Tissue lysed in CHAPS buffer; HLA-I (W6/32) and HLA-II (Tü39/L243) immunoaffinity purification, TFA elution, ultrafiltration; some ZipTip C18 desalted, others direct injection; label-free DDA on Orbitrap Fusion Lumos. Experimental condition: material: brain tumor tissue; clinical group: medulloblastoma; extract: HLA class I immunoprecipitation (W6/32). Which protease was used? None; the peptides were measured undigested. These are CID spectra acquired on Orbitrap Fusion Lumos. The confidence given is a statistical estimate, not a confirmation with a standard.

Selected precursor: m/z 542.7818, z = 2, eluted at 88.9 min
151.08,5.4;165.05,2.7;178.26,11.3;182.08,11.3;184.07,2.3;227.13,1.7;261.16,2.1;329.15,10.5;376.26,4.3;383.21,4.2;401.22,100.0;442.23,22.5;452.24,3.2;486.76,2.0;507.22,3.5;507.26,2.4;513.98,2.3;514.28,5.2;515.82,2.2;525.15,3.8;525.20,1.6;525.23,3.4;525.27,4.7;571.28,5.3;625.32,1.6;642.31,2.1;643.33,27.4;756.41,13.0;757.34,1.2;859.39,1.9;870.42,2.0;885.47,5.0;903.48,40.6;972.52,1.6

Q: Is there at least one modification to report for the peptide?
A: None.

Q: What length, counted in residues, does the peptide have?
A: It contains 9 residues.

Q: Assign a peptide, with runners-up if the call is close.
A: TLLDAELFY [confident]

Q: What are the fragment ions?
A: 182.08 [y1], 329.15 [y2], 442.23 [y3], 571.28 [y4], 642.31 [y5], 757.34 [y6], 870.42 [y7], 514.28 [b5], 643.33 [b6], 756.41 [b7], 903.48 [b8], 625.32 [b6-H2O], 885.47 [b8-H2O], 261.16 [int(LF)]

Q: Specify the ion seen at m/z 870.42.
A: The peak at m/z 870.42 is y7: the last 7 residues (LDAELFY), charge 1+.

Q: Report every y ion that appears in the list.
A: y1, y2, y3, y4, y5, y6 and y7.

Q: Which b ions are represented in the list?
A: b5, b6, b7 and b8.

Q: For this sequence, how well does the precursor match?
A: +0.2 ppm, based on a calculated m/z of 542.7817.